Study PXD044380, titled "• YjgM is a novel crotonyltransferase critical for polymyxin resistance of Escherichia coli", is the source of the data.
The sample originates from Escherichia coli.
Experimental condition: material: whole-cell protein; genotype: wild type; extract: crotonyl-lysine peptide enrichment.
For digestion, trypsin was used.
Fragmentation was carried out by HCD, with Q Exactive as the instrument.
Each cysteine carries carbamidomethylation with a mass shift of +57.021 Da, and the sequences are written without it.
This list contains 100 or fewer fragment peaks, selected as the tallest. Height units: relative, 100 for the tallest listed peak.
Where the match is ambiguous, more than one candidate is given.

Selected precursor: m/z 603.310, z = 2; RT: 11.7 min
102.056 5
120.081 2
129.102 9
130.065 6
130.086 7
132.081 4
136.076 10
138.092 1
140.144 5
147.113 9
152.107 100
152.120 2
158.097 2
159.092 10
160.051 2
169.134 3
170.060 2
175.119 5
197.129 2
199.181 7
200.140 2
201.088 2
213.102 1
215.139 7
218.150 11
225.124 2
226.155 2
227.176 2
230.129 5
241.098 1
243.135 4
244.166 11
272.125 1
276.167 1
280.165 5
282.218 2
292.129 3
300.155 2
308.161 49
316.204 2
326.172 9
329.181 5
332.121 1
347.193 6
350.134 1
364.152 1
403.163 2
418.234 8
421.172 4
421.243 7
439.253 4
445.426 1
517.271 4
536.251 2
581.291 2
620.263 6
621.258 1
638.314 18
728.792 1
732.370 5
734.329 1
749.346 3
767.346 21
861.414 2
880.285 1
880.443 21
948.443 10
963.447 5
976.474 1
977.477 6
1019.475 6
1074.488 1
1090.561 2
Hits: {"EK[+68.0262]LEGYAEAK": "highly likely"}
Molecular formula: C54H84N12O19
Theoretical neutral mass: 1204.5976 Da
Explained intensity: 44%
Cleavages seen: 8 of 9
Source protein: Valine--tRNA ligase (valS, Q8XCB3)
Position in protein: 929-938
Precursor neutral mass: 1204.605 Da
Fragment matches: 102.06 -> a1, 129.10 -> y1-H2O, 130.09 -> y1-NH3, 136.08 -> imm Y, 147.11 -> y1, 200.14 -> y2-H2O, 201.09 -> internal-AE, 215.14 -> internal-LE-CO, 218.15 -> y2, 225.12 -> internal-LE-H2O, 243.14 -> internal-LE, 272.13 -> internal-AEA, 292.13 -> internal-GYA, 300.16 -> internal-LEG, 308.16 -> b2-H2O, 326.17 -> b2, 329.18 -> y3-H2O, 332.12 -> internal-EGY-H2O, 347.19 -> y3, 350.13 -> internal-EGY, 364.15 -> internal-YAE, 418.23 -> y4, 421.17 -> internal-EGYA, 421.24 -> b3-H2O, 439.25 -> b3, 581.29 -> y5, 638.31 -> y6, 749.35 -> y7-H2O, 880.44 -> y8